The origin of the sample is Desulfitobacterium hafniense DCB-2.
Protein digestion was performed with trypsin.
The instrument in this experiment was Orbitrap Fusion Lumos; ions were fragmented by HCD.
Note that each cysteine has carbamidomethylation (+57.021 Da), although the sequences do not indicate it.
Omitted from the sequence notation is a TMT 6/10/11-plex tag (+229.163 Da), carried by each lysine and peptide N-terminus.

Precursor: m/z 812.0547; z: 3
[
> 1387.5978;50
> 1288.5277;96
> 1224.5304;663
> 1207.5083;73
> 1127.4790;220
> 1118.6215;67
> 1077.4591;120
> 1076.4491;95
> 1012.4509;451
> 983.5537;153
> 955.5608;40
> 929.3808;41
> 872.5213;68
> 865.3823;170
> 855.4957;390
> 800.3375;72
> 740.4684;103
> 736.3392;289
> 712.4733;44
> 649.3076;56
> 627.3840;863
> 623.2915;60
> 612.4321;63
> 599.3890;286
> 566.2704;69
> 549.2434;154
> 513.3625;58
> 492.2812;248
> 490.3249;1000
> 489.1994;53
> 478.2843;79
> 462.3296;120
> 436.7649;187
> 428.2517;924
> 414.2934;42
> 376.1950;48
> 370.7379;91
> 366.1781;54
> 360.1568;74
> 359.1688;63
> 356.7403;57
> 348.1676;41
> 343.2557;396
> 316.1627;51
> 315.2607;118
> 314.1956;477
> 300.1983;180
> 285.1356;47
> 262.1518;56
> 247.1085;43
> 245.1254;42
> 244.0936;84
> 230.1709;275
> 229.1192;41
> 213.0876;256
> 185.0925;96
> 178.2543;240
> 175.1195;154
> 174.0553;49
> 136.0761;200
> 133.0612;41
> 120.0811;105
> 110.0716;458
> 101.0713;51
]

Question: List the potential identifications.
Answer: LFHIDQYPDFESM[Oxidation]W[Trp->Kynurenin]NSR
Estimated confidence: 0.90

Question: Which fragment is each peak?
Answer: 490.3249 (b2); 428.2517 (b5^2); 627.3840 (b3); 1224.5304 (y10-64); 314.1956 (b3^2); 110.0716 (imm(H)); 1012.4509 (y8-64); 343.2557 (b1); 855.4957 (b5); 736.3392 (y6-64); 599.3890 (a3); 230.1709 (cleaved tag); 213.0876 (internal PD); 492.2812 (b6^2); 1127.4790 (y9-64); 136.0761 (imm(Y)); 865.3823 (y7-64); 549.2434 (y4-17); 175.1195 (y1); 983.5537 (b6); 1077.4591 (y8 iso1); 462.3296 (a2); 315.2607 (a1); 120.0811 (imm(F)); 740.4684 (b4); 1288.5277 (y10); 185.0925 (internal PD-28); 1076.4491 (y8); 370.7379 (b4^2); 244.0936 (internal DQ); 360.1568 (internal PDF); 800.3375 (y6); 566.2704 (y4); 359.1688 (y3-17); 649.3076 (y5-64); 262.1518 (y2); 366.1781 (internal HID); 489.1994 (internal PDFE); 101.0713 (imm(Q)); 1387.5978 (y11-64); 376.1950 (y3); 285.1356 (internal FH); 712.4733 (a4); 245.1254 (y2-17); 229.1192 (internal ID); 929.3808 (y7); 955.5608 (a6)

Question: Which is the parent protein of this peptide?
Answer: Radical SAM domain protein (Dhaf_4182, B8FTU8), residues 302 to 318.

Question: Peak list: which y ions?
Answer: y1, y2, y3, y4, y6, y7, y8 and y10.